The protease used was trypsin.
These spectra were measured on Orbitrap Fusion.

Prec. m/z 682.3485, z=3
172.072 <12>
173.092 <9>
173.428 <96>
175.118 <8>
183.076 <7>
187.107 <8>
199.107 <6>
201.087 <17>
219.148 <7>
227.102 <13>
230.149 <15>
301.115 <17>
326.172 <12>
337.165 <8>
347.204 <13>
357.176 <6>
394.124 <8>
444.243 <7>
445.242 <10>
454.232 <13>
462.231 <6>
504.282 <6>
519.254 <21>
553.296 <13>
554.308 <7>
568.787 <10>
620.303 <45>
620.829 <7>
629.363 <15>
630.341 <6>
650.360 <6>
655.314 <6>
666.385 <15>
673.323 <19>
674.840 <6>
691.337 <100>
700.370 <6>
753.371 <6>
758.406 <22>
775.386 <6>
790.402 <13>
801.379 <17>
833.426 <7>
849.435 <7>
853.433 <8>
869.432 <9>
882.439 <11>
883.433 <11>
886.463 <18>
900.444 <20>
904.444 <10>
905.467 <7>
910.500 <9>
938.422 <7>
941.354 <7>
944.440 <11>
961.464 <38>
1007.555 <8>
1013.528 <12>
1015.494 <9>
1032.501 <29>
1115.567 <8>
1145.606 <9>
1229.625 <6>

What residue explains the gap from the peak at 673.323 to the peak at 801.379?
Peak-to-peak difference 128.056; matches glutamine (Q), residue mass 128.059.

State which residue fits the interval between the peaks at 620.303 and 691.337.
The residue mass of alanine (A) is 71.037, which matches the gap of 71.034.

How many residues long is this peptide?
Its length is 20 residues.

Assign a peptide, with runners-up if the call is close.
EAFPEVQVIAGNVATGDATR - secure

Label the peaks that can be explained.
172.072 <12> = internal-GN
173.092 <9> = a2+
173.428 <96> = n/a
175.118 <8> = y1+
183.076 <7> = b2-H2O+
187.107 <8> = n/a
199.107 <6> = internal-PE-CO
201.087 <17> = b2+
219.148 <7> = n/a
227.102 <13> = internal-PE
230.149 <15> = n/a
301.115 <17> = n/a
326.172 <12> = internal-PEV
337.165 <8> = y7-H2O++
347.204 <13> = y3+
357.176 <6> = internal-EVQ
394.124 <8> = n/a
444.243 <7> = n/a
445.242 <10> = n/a
454.232 <13> = internal-PEVQ
462.231 <6> = y4+
504.282 <6> = n/a
519.254 <21> = y5+
553.296 <13> = internal-PEVQV
554.308 <7> = n/a
568.787 <10> = n/a
620.303 <45> = y6+
620.829 <7> = n/a
629.363 <15> = n/a
630.341 <6> = n/a
650.360 <6> = n/a
655.314 <6> = b6-H2O+
666.385 <15> = internal-PEVQVI
673.323 <19> = b6+
674.840 <6> = n/a
691.337 <100> = y7+
700.370 <6> = n/a
753.371 <6> = n/a
758.406 <22> = n/a
775.386 <6> = n/a
790.402 <13> = y8+
801.379 <17> = b7+
833.426 <7> = n/a
849.435 <7> = y17++
853.433 <8> = n/a
869.432 <9> = n/a
882.439 <11> = b8-H2O+
883.433 <11> = b8-NH3+
886.463 <18> = n/a
900.444 <20> = b8+
904.444 <10> = y9+
905.467 <7> = n/a
910.500 <9> = n/a
938.422 <7> = n/a
941.354 <7> = n/a
944.440 <11> = y10-NH3+
961.464 <38> = y10+
1007.555 <8> = n/a
1013.528 <12> = b9+
1015.494 <9> = y11-NH3+
1032.501 <29> = y11+
1115.567 <8> = n/a
1145.606 <9> = y12+
1229.625 <6> = n/a

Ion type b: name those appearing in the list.
b2, b6, b7, b8 and b9.